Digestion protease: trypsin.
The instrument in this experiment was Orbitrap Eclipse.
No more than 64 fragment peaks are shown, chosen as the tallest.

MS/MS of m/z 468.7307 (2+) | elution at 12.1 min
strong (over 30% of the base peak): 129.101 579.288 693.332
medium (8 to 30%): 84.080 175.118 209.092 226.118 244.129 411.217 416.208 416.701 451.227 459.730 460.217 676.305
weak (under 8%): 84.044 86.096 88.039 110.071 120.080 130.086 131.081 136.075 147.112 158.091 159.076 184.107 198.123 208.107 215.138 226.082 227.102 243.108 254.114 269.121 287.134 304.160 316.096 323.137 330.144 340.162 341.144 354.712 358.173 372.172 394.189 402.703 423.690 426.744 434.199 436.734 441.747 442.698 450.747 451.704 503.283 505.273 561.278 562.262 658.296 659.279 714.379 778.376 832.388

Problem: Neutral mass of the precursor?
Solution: First m/z − 1.00728, then × 2: 935.447 Da.

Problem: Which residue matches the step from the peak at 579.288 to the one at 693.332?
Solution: The distance between the peaks is 114.044, which fits the residue mass of asparagine (N), 114.043.

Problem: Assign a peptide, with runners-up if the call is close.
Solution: DKNQFER
ID confidence: confident, 99%

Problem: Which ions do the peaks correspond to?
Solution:
693.332,y5
579.288,y4
84.080,imm K-NH3
226.118,b2-H2O
175.118,y1
411.217,y6^2
451.227,y3
676.305,y5-NH3
460.217,parent-NH3^2
244.129,b2
459.730,parent-H2O^2
304.160,y2
402.703,y6-NH3^2
562.262,y4-NH3
561.278,y4-H2O
227.102,b2-NH3
243.108,int. NQ
340.162,b3-H2O
341.144,b3-NH3
358.173,b3
84.044,imm E-H2O
88.039,a1
434.199,y3-NH3
158.091,y1-NH3
120.080,imm F
287.134,y2-NH3

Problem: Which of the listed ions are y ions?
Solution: y1, y2, y3, y4, y5 and y6.

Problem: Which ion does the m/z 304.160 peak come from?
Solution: m/z: 304.160 | Ion: y2 | Description: the last 2 residues (ER), charge 1+

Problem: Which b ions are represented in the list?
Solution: b2 and b3.

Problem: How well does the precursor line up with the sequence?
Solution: m/z (calc) = 468.7303; error = +0.8 ppm.